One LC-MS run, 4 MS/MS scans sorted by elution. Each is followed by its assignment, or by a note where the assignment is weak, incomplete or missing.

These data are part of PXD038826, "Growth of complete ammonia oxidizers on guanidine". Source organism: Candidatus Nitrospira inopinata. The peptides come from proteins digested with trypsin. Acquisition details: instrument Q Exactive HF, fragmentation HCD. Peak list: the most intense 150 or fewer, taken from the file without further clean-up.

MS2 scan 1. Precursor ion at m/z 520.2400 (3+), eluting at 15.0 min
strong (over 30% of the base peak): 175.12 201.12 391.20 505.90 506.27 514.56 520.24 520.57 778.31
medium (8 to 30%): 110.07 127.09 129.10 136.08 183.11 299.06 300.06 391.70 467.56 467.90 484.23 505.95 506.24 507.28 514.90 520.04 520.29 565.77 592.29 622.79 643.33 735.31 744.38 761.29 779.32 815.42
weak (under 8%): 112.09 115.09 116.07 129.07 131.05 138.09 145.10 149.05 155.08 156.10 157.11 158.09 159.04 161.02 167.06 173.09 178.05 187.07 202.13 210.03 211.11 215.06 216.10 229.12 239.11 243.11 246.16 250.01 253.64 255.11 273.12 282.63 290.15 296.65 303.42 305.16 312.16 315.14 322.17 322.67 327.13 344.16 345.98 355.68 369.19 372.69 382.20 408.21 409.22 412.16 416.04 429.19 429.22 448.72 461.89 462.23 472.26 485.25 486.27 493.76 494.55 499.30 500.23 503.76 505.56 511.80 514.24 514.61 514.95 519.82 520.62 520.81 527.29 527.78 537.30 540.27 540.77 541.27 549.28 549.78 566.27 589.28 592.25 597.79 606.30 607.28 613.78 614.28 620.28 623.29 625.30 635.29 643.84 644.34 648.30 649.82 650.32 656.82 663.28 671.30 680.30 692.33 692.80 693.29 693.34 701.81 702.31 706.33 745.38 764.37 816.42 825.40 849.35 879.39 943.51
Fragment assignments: 175.12 = y1; 290.15 = y2; 305.16 = y4++; 355.68 = y5++; 391.20 = y6++; 448.72 = y7++; 484.23 = y8++; 565.77 = y9++; 622.79 = y10++; 467.56 = y11+++; 159.04 = b1; 315.14 = b2; 429.19 = b3; 592.25 = b4; 663.28 = b5; 778.31 = b6; 849.35 = b7; 635.29 = b10++; 692.80 = b11++; 157.11 = y1-H2O; 158.09 = y1-NH3; 273.12 = y2-NH3; 429.22 = y3-NH3; 296.65 = y4-NH3++; 764.37 = y6-NH3; 382.20 = y6-H2O++; 879.39 = y7-NH3; 613.78 = y10-H2O++; 614.28 = y10-NH3++; 692.33 = y11-NH3++; 412.16 = b3-NH3; 761.29 = b6-NH3; 131.05 = a1; 514.24 = p-H2O+++; 514.56 = p-NH3+++; 520.24 = p+++; 145.10 = int AT-CO; 155.08 = int AT-H2O; 173.09 = int AT; 187.07 = int AD; 112.09 = imm. R-NH3; 136.08 = imm. Y; 391.70 = y6++ isotope; 467.90 = y11+++ isotope; 514.90 = p-NH3+++ isotope; 520.57 = p+++ isotope; 566.27 = y9++ isotope; 623.29 = y10++ isotope; 779.32 = b6 isotope
Suggested sequence: [Carbamyl]-DRNYADATYRDR - 80%; else something else - 20%

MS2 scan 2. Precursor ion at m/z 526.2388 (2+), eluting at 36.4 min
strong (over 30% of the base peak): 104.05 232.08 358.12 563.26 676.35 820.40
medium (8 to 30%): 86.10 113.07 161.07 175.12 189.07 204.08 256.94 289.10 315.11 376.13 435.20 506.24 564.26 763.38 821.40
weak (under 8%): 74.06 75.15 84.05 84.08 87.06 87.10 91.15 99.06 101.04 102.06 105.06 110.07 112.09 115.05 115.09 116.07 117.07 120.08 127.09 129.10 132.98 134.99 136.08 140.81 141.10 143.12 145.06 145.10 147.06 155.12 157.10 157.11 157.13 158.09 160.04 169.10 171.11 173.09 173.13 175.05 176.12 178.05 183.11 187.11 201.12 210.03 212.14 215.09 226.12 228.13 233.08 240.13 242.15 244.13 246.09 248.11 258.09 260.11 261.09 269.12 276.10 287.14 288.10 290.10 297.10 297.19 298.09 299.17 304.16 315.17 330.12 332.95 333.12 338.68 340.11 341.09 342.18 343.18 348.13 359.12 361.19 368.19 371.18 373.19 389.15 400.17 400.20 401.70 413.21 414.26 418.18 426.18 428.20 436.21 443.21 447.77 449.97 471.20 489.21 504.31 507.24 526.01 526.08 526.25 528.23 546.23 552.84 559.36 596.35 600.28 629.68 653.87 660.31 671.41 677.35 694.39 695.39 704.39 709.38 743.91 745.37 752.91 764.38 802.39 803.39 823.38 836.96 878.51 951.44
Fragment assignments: 175.12 = y1; 304.16 = y2; 435.20 = y3; 506.24 = y4; 563.26 = y5; 676.35 = y6; 338.68 = y6++; 763.38 = y7; 820.40 = y8; 951.44 = y9; 101.04 = b1; 232.08 = b2; 289.10 = b3; 376.13 = b4; 489.21 = b5; 546.23 = b6; 157.11 = y1-H2O; 158.09 = y1-NH3; 287.14 = y2-NH3; 418.18 = y3-NH3; 745.37 = y7-H2O; 373.19 = y7-H2O++; 802.39 = y8-H2O; 401.70 = y8-H2O++; 358.12 = b4-H2O; 471.20 = b5-H2O; 528.23 = b6-H2O; 204.08 = a2; 348.13 = a4; 117.07 = int GS-CO; 143.12 = int IG-CO; 145.06 = int GS; 161.07 = int MG-CO; 171.11 = int IG; 173.13 = int SI-CO; 183.11 = int SI-H2O; 189.07 = int MG; 201.12 = int SI; 242.15 = int IGA; 258.09 = int MGS-H2O; 260.11 = int GAM; 261.09 = int ME; 276.10 = int MGS; 315.17 = int GSIG; 389.15 = int GAME; 84.05 = imm. E-H2O; 86.10 = imm. L/I; 102.06 = imm. E; 104.05 = imm. M; 112.09 = imm. R-NH3; 87.10 = imm. L/I isotope; 105.06 = imm. M isotope; 176.12 = y1 isotope; 233.08 = b2 isotope; 290.10 = b3 isotope; 359.12 = b4-H2O isotope; 436.21 = y3 isotope; 507.24 = y4 isotope; 564.26 = y5 isotope; 677.35 = y6 isotope; 764.38 = y7 isotope; 803.39 = y8-H2O isotope; 821.40 = y8 isotope
Suggested sequence: [Carbamyl]-GMGSIGAMER - 90%
Modified residues: carbamylation on the N-terminus
Molecular formula: C40H70N14O15S2
Error: +4.2 ppm

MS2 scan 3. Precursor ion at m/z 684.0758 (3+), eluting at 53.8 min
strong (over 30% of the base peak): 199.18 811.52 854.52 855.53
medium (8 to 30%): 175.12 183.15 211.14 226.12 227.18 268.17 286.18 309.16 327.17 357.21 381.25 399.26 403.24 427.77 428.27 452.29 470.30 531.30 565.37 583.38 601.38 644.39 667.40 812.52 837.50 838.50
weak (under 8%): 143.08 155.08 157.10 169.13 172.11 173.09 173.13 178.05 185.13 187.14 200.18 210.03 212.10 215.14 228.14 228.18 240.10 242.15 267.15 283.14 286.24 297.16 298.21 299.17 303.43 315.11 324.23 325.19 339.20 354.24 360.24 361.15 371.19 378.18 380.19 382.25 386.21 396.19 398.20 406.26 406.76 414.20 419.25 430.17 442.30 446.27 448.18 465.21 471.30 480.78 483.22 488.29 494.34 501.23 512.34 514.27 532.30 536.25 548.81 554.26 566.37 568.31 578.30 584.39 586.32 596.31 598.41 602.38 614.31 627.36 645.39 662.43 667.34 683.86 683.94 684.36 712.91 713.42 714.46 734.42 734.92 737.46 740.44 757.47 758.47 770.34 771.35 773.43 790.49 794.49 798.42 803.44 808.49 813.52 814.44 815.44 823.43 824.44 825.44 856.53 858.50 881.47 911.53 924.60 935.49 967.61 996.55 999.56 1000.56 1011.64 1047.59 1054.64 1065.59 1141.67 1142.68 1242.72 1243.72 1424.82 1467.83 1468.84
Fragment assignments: 175.12 = y1; 403.24 = y3; 531.30 = y4; 644.39 = y5; 757.47 = y6; 854.52 = y7; 427.77 = y7++; 967.61 = y8; 1054.64 = y9; 1141.67 = y10; 1242.72 = y11; 1467.83 = y14; 734.42 = y14++; 227.18 = b2; 298.21 = b3; 399.26 = b4; 512.34 = b5; 583.38 = b6; 737.46 = b8; 808.49 = b9; 386.21 = y3-NH3; 514.27 = y4-NH3; 627.36 = y5-NH3; 740.44 = y6-NH3; 837.50 = y7-NH3; 419.25 = y7-NH3++; 381.25 = b4-H2O; 494.34 = b5-H2O; 565.37 = b6-H2O; 790.49 = b9-H2O; 1065.59 = b12-H2O; 199.18 = a2; 155.08 = int PG; 173.09 = int AT; 183.15 = int LP-CO; 185.13 = int IA; 187.14 = int TL-CO; 211.14 = int LP; 215.14 = int TL; 226.12 = int APG; 242.15 = int LQ; 268.17 = int IAT-H2O; 286.18 = int IAT; 297.16 = int APGA; 299.17 = int LQG; 324.23 = int LPL; 327.17 = int PGAT; 339.20 = int LAPG; 357.21 = int ATLA; 414.20 = int PGATS; 452.29 = int PLLQ; 501.23 = int PGATSS; 200.18 = a2 isotope; 228.18 = b2 isotope; 382.25 = b4-H2O isotope; 428.27 = y7++ isotope; 532.30 = y4 isotope; 566.37 = b6-H2O isotope; 584.39 = b6 isotope; 645.39 = y5 isotope; 734.92 = y14++ isotope; 758.47 = y6 isotope; 838.50 = y7-NH3 isotope; 855.53 = y7 isotope; 856.53 = y7 2nd isotope; 1142.68 = y10 isotope; 1243.72 = y11 isotope; 1468.84 = y14 isotope
Suggested sequence: IIATLAPGATSSLPLLQGK[Carbamyl]R - 90%
Modified residues: carbamylation on K19
Molecular formula: C91H160N26O27
Error: +5.3 ppm

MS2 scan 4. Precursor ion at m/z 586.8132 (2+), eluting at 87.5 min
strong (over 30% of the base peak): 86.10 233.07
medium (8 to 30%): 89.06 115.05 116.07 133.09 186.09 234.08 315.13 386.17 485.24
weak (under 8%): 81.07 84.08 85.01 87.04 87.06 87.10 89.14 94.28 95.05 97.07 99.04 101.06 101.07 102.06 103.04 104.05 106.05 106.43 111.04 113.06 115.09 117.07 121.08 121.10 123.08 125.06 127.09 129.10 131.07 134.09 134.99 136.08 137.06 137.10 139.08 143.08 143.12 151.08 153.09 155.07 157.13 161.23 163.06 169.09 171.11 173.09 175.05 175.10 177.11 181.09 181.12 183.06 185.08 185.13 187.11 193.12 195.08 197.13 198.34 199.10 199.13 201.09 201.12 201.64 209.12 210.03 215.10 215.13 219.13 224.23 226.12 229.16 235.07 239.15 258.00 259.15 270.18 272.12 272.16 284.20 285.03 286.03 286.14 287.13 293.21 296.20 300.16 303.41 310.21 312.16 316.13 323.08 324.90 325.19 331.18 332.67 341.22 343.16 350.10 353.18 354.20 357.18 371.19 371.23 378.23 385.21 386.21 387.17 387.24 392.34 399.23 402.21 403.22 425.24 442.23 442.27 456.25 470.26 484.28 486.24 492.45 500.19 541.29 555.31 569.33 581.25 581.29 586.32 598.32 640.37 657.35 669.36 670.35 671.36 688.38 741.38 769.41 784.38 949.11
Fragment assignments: 106.05 = y1; 219.13 = y2; 688.38 = y7; 115.05 = b1; 186.09 = b2; 315.13 = b3; 386.17 = b4; 485.24 = b5; 598.32 = b6; 669.36 = b7; 784.38 = b8; 201.12 = y2-H2O; 272.16 = y3-H2O; 371.23 = y4-H2O; 87.06 = a1; 287.13 = a3; 272.12 = int AEA; 284.20 = int AVL; 286.14 = int ADV; 300.16 = int EAV; 357.18 = int ADVA; 371.19 = int AEAV; 399.23 = int VLAD; 86.10 = imm. L/I; 102.06 = imm. E; 87.10 = imm. L/I isotope; 316.13 = b3 isotope; 387.17 = b4 isotope; 486.24 = b5 isotope
Suggested sequence: [Carbamyl]-AAEAVLADVALS - 90%
Modified residues: carbamylation on the N-terminus
Molecular formula: C50H85N13O19
Error: +2.9 ppm